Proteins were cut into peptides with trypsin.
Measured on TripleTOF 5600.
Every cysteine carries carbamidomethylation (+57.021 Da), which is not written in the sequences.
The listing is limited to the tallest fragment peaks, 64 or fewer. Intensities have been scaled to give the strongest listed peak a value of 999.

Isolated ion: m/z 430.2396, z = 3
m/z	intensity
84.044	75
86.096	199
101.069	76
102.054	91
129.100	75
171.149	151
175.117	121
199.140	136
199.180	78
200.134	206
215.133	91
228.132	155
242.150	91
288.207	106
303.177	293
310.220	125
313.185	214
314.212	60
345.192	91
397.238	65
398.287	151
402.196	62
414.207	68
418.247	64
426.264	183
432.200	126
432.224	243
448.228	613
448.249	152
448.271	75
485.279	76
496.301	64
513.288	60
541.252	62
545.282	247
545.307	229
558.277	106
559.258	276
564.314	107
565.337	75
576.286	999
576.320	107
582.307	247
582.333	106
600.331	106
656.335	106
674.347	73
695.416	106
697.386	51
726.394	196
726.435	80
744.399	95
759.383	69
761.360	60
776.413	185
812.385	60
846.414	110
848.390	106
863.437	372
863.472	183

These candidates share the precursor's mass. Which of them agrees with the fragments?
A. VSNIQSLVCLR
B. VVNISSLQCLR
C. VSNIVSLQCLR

Choice B (VVNISSLQCLR). b and y ions matched in the spectrum: 3 for A, 11 for B and 7 for C.

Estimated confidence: 99%
Peak annotations: Q-NH3 immonium (84.04) | L/I immonium (86.10) | Q immonium (101.07) | a2 (171.15) | y1 (175.12) | b2 (199.14) | int. NI (228.13) | int. LQ (242.15) | y2 (288.21) | b3 (313.19) | y5++ (345.19) | int. NISS (402.20) | b4 (426.26) | y7++ (432.22) | y3 (448.23) | y4-H2O (558.28) | y4-NH3 (559.26) | y4 (576.29) | b6-H2O (582.33) | b6 (600.33) | b7-H2O (695.42) | y6-NH3 (759.38) | y6 (776.41) | y7-NH3 (846.41) | y7 (863.44)